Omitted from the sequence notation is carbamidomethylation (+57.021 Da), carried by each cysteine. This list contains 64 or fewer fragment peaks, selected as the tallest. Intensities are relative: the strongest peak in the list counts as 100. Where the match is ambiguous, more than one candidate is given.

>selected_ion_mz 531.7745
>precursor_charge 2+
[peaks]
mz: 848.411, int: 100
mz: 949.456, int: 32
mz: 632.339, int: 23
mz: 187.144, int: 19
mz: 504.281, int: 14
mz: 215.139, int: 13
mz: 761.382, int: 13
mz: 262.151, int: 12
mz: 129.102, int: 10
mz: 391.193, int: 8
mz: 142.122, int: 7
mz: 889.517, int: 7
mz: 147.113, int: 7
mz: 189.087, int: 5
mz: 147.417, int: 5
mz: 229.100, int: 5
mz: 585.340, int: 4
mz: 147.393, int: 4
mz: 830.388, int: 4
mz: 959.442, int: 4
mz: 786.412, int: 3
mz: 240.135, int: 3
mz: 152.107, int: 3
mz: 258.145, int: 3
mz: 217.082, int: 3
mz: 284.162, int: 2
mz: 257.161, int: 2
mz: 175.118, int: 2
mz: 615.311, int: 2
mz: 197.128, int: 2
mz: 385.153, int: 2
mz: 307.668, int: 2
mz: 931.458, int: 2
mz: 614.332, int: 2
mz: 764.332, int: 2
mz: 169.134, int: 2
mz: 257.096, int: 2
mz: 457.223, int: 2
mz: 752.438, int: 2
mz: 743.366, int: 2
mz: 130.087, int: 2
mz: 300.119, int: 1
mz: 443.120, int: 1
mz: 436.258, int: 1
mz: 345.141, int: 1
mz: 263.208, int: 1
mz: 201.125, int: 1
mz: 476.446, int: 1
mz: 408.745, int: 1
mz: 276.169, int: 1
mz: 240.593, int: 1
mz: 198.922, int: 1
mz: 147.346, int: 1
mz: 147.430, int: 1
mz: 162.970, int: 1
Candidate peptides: {"LTSEQIESR": "very high"}
Modified residues: none; Molecular formula: C43H75N13O18; Monoisotopic mass: 1061.5353 Da; Matched intensity: 74%; Bond coverage: 8 of 8; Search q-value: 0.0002; Residues whose order the peaks leave open: none
Annotation: 175.118 is y1; 187.144 is a2; 189.087 is internal-TS; 197.128 is b2-H2O; 215.139 is b2; 217.082 is internal-SE; 262.151 is y2; 284.162 is b3-H2O; 307.668 is y5-H2O++; 345.141 is internal-SEQ; 391.193 is y3; 504.281 is y4; 614.332 is y5-H2O; 615.311 is y5-NH3; 632.339 is y5; 743.366 is y6-H2O; 761.382 is y6; 830.388 is y7-H2O; 848.411 is y7; 931.458 is y8-H2O; 949.456 is y8

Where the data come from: The study's record names Spodoptera frugiperda and Trichoplusia ni. Experimental condition: strain: High Five; material: cells; extract: tryptic peptides, high pH reversed-phase prefractionated; method: MaxQuant Andromeda peak list, HCD FTMS. Proteins were subjected to digestion with trypsin. Peaks come from MaxQuant's processed lists, in which most multiply charged fragments are given as 1+.